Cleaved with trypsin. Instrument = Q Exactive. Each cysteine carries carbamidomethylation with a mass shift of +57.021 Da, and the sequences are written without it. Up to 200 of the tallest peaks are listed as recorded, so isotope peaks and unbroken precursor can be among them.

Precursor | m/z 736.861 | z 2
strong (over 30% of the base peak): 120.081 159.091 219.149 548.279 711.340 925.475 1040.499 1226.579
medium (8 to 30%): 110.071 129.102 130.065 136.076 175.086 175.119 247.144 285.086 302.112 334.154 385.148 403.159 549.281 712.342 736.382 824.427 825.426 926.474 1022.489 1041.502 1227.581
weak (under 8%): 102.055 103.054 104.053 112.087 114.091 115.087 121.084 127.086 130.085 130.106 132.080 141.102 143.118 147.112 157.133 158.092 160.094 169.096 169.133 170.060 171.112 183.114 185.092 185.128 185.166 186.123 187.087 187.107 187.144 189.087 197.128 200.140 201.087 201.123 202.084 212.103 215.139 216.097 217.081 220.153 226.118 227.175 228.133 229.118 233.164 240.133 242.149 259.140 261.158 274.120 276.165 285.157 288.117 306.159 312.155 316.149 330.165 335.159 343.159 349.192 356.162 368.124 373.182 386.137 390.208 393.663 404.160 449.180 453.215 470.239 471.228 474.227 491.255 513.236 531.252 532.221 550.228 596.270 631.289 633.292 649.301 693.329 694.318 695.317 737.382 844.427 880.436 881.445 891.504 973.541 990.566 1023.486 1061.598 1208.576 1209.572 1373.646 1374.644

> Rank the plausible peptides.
{"VFWDTIYGTNTR": "99%"}

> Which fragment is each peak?
mz,ion
112.087,R-17 immonium
120.081,F immonium
121.084,F immonium iso1
136.076,Y immonium
158.092,y1-17
159.091,W immonium
160.094,W immonium iso1
175.119,y1
187.144,int. TI-28
189.087,int. DT-28
197.128,int. TI-18
215.139,int. TI
216.097,int. TN
217.081,int. DT
219.149,a2
220.153,a2 iso1
247.144,b2
259.140,y2-17
274.120,int. WD-28
276.165,y2
302.112,int. WD
306.159,int. FW-28
312.155,int. DTI-18
330.165,int. DTI
334.154,int. FW
335.159,int. FW iso1
373.182,y3-17
385.148,int. WDT-18
390.208,y3
403.159,int. WDT
404.160,int. WDT iso1
449.180,int. FWD
474.227,y4-17
491.255,y4
531.252,y5-17
548.279,y5
549.281,y5 iso1
550.228,int. FWDT
631.289,b5-18
649.301,b5
693.329,y6-18
694.318,y6-17
695.317,y6-17 iso1
711.340,y6
712.342,y6 iso1
824.427,y7
825.426,y7 iso1
925.475,y8
926.474,y8 iso1
1022.489,y9-18
1023.486,y9-18 iso1
1040.499,y9
1041.502,y9 iso1
1208.576,y10-18
1209.572,y10-18 iso1
1226.579,y10
1227.581,y10 iso1
1373.646,y11
1374.644,y11 iso1